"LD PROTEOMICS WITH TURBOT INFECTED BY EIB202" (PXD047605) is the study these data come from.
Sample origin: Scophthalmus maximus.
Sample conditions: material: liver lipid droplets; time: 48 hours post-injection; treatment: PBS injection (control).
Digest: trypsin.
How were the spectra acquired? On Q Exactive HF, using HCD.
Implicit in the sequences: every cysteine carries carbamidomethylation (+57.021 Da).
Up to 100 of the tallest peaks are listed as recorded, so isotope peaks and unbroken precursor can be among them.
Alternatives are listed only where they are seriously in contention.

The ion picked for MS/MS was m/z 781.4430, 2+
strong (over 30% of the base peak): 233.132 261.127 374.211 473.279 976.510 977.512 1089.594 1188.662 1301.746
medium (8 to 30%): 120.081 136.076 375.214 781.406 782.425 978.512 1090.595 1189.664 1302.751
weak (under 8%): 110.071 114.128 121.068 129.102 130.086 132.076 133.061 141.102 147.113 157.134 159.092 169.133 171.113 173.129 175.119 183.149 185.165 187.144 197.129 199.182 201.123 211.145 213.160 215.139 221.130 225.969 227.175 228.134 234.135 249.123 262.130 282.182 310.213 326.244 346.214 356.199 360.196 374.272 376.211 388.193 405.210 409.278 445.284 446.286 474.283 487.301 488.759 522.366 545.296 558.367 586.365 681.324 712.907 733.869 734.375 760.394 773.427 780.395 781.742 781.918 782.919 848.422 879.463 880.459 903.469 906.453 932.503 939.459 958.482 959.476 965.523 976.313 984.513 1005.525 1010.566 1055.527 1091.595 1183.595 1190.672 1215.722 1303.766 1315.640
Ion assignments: y1 +R 175.12, y3 +TE 405.21, y5 +FE 681.32, y7 +VV 879.46, y8 +P 976.51, y8^2 488.76, y9 +L 1089.59, y9^2 545.30, y10 +V 1188.66, y11 +L 1301.75, b2 +M(+15.99)I 261.13, b3 +L 374.21, b4 +V 473.28, b5 +L 586.37, y8-NH3 959.48, b2-CH4SO 197.13, b3-CH4SO 310.21, b3-H2O 356.20, b4-CH4SO 409.28, b5-CH4SO 522.37, a2 233.13, a3 346.21, a4 445.28, a5 558.37, internal-LP-CO 183.15, internal-LV-CO 185.17, internal-IL-CO 199.18, internal-LP 211.15, internal-LV 213.16, internal-IL 227.18, internal-ILV 326.24, Imm-F 120.08, a2 13C 234.14, b2 13C 262.13, b3 13C 375.21, a4 13C 446.29, b4 13C 474.28, y7 13C 880.46, y8 13C 977.51, y8 13C2 978.51, y9 13C 1090.60, y9 13C2 1091.60, y10 13C 1189.66, y10 13C2 1190.67, y11 13C 1302.75, y11 13C2 1303.77
Leading candidate: M(+15.99)ILVLPVVFETER (confidence 90%)
Modified residues: oxidation on M1; Molecular formula: C72H120N16O20S; Calculated monoisotopic mass: 1560.8586 Da; Error: +8.3 ppm; Bond coverage: 8 of 12; Observed mass: 1560.871 Da; Order taken from the database: M1-I2, F9-E10, T11-E12